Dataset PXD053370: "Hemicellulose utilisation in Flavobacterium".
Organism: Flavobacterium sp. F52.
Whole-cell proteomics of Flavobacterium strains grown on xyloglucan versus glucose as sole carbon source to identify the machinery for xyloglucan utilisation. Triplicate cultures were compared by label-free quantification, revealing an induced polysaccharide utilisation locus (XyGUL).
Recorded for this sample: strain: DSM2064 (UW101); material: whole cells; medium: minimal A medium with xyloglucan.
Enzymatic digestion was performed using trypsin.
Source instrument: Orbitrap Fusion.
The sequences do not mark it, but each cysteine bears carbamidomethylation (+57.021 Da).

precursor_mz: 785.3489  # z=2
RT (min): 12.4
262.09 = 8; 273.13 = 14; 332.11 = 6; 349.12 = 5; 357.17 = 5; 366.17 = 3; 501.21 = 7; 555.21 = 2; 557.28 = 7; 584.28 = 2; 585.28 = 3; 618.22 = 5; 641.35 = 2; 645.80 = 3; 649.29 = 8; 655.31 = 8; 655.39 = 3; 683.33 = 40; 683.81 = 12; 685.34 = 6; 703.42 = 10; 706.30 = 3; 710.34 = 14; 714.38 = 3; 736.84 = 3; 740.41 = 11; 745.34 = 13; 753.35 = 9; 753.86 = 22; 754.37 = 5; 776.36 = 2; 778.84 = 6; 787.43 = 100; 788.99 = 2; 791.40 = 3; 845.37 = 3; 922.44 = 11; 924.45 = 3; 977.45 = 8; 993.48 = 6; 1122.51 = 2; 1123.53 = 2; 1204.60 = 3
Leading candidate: GM[Oxidation]GSVEAMQTGSKDR (firm, 99%)
Mass error: -5.8 ppm
Matched intensity: 23%
Bonds covered: 7 of 14
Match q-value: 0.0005
From protein: Inosine-5'-monophosphate dehydrogenase (guaB, A0A444VY22)
Neutral mass: 1568.683 Da
Order not shown by the fragments: G1-M2, Q9-R15
Identified fragments:
* 262.09 = b3
* 349.12 = b4
* 645.80 = y12-H2O^2
* 683.33 = y13^2
* 753.35 = precursor-CH4SO^2
* 776.36 = precursor-H2O^2
* 791.40 = y7
* 922.44 = y8
* 993.48 = y9
* 1122.51 = y10